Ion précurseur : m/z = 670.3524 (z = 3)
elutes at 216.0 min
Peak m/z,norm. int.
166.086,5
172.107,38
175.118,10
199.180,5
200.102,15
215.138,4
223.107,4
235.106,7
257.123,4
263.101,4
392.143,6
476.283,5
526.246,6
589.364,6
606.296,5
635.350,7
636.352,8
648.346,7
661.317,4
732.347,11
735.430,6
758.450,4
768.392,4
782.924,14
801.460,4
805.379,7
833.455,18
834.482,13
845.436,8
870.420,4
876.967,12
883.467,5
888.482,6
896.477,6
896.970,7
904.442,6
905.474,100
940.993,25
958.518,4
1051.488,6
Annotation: y1 = 175.12; y4 = 476.28; y5 = 589.36; y13++ = 782.92; y14++ = 833.46; y15++ = 876.97; y16++ = 905.47; y17++ = 940.99; b2 = 200.10; b3 = 257.12; y16-H2O++ = 896.48; y16-NH3++ = 896.97; a2 = 172.11; int. IT = 215.14
Top hit: [Carbamidomethyl]-AAGSTGERPFFEIITSIR, 0.35
Precursor neutral mass: 2008.035 Da

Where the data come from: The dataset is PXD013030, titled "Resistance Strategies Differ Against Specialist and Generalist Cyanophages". Sample details: organism: Synechococcus; treatment: cyanophage infection. Proteins were proteolysed with trypsin. Instrument used: Q Exactive. Fragmentation used: HCD.